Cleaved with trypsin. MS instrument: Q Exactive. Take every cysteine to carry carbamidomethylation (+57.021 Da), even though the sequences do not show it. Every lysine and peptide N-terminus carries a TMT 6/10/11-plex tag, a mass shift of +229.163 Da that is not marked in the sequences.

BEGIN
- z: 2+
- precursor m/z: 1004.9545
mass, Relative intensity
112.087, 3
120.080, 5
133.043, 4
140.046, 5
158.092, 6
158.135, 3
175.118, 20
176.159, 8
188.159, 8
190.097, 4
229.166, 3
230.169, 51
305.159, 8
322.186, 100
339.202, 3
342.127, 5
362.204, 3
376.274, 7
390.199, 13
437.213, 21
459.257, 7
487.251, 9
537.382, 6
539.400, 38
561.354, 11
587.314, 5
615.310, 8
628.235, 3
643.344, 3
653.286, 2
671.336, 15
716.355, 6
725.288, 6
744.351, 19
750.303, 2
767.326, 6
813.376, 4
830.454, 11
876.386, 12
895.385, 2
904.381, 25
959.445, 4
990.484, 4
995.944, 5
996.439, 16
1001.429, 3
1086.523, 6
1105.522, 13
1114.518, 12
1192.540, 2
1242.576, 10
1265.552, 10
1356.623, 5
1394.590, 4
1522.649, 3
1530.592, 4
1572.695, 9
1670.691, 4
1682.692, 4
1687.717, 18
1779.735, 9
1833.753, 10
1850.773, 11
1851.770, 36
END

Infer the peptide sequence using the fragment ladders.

Precursor neutral mass is 2007.894 Da (m/z 1004.9545, charge state 2+).

Start at 19.018 (water plus a proton) and follow the y series from the C-terminus:
y1 175.118: +156.100 = R
y2 322.186: +147.068 = F
y3 437.213: +115.027 = D
y5 653.286: +216.073 = possibly D + T, or E + S (order not shown)
y6 767.326: +114.040 = N
y7 895.385: +128.059 = Q
y9 1105.522: +210.137 = possibly L/I + P (order not shown)
y10 1265.552: +160.030 = C(+57.02)
y11 1394.590: +129.038 = E
y12 1522.649: +128.059 = Q
y13 1682.692: +160.043 = C(+57.02)
Last y -> MH+ (whole peptide): 326.21 = P with the terminal +229.16

With a proton (1.007) as the starting point, the b ladder from the N-terminus reads:
b2 487.251: +486.244 = possibly C(+57.02) + P, after taking off the terminal +229.16 (order not shown)
b3 615.310: +128.059 = Q
b4 744.351: +129.041 = E
b5 904.381: +160.030 = C(+57.02)
b6 1001.429: +97.048 = P
b7 1114.518: +113.089 = L/I
b8 1242.576: +128.058 = Q
b9 1356.623: +114.047 = N
b11 1572.695: +216.072 = possibly D + T, or E + S (order not shown)
b12 1687.717: +115.022 = D
From the final b ion to the whole peptide (MH+ minus water): 303.17 = possibly F + R (order not shown)

Sequence with mass gaps: PCQECPLQN[216.072 Da]DFR. L = Leu or Ile.

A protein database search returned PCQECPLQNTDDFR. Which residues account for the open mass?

The gap of 216.072 is TD, calculated 216.075.
The whole peptide comes to 2007.898 Da, against 2007.894 measured.

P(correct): 0.99
Fragment matches:
- 112.087: imm. R-NH3
- 120.080: imm. F
- 133.043: imm. C(cam)
- 158.092: y1-NH3
- 175.118: y1
- 230.169: cleaved tag
- 305.159: y2-NH3
- 322.186: y2
- 339.202: int. PLQ
- 437.213: y3
- 459.257: a2
- 487.251: b2
- 587.314: a3
- 615.310: b3
- 653.286: y5
- 716.355: a4
- 744.351: b4
- 750.303: y6-NH3
- 767.326: y6
- 876.386: a5
- 895.385: y7
- 904.381: b5
- 995.944: precursor-H2O^2+
- 996.439: precursor-NH3^2+
- 1001.429: b6
- 1086.523: a7
- 1105.522: y9
- 1114.518: b7
- 1242.576: b8
- 1265.552: y10
- 1356.623: b9
- 1394.590: y11
- 1522.649: y12
- 1572.695: b11
- 1670.691: b12-NH3
- 1682.692: y13
- 1687.717: b12